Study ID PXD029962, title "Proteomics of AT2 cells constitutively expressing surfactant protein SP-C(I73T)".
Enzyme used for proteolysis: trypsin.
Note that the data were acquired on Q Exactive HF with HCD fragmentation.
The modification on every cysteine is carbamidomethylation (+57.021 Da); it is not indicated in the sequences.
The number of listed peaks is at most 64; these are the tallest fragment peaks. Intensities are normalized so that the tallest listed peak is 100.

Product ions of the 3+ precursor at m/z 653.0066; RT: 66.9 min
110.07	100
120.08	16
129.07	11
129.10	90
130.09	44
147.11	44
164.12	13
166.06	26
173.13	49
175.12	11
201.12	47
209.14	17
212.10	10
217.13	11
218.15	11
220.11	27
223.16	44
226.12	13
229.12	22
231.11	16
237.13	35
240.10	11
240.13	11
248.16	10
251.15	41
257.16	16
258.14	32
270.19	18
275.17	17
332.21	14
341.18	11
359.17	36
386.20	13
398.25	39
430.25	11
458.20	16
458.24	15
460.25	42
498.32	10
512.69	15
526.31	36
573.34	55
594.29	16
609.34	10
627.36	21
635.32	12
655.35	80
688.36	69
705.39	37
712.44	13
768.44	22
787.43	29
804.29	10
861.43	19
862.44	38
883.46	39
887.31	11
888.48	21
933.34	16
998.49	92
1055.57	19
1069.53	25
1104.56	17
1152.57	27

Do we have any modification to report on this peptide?
The answer is no.

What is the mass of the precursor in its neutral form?
Evaluating 3 × (m/z − 1.00728) gives 1955.998 Da.

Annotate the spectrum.
147.11 [y1 +K], 275.17 [y2 +Q], 460.25 [y4 +GQ], 573.34 [y5 +L], 688.36 [y6 +D], 787.43 [y7 +V], 888.48 [y8 +T], 270.19 [b2 +RL], 398.25 [b3 +Q], 526.31 [b4 +Q], 655.35 [b5 +E], 768.44 [b6 +L], 883.46 [b7 +D], 998.49 [b8 +D], 1069.53 [b9 +A], 129.10 [y1-H2O], 130.09 [y1-NH3], 257.16 [y2-H2O], 258.14 [y2-NH3], 386.20 [y3-NH3], 1152.57 [b10-H2O], 498.32 [a4], 627.36 [a5], 173.13 [internal TV-CO], 201.12 [internal TV], 229.12 [internal LD]

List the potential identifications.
{"RLQQELDDATVDLGQQK": "99%"}